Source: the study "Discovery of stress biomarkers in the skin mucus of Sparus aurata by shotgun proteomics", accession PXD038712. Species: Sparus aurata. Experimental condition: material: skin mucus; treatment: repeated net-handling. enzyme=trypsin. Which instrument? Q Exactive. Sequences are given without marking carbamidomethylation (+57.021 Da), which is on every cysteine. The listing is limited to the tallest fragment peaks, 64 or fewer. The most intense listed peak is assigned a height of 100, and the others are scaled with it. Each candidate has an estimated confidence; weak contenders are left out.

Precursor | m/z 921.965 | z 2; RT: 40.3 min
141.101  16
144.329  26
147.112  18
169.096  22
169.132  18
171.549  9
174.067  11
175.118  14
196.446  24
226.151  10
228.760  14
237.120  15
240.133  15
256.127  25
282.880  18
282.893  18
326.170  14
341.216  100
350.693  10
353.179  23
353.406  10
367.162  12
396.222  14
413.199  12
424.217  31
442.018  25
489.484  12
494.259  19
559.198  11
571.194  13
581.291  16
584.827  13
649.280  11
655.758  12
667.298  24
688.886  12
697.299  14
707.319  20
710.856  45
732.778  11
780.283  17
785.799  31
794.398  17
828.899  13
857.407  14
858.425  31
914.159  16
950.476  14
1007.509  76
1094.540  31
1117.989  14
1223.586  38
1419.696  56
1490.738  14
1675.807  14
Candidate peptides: {"APSPAPVESPPNTQEPPK": "99%"}
Mods: none
Calculated monoisotopic mass: 1841.9159 Da
Matched intensity: 50%
Backbone bonds with an ion: 9 of 17
From protein: G3BP stress granule assembly factor 2b (G3BP2, A0A671WR87)
Position in protein: 226-243
Measured neutral mass: 1841.915 Da
Stretches of unproven order: A1-P2, P6-V7, P10-E15
Interpreted peaks: {"141.101": "a2", "147.112": "y1", "169.096": "b2", "226.151": "y2-H2O", "256.127": "b3", "326.170": "int. PVE", "341.216": "y3", "353.179": "b4", "396.222": "a5", "413.199": "int. PVES", "424.217": "b5", "494.259": "int. PAPVE", "581.291": "y5-NH3", "667.298": "int. PPNTQE", "794.398": "y15++", "1007.509": "y9", "1094.540": "y10", "1223.586": "y11", "1419.696": "y13", "1490.738": "y14"}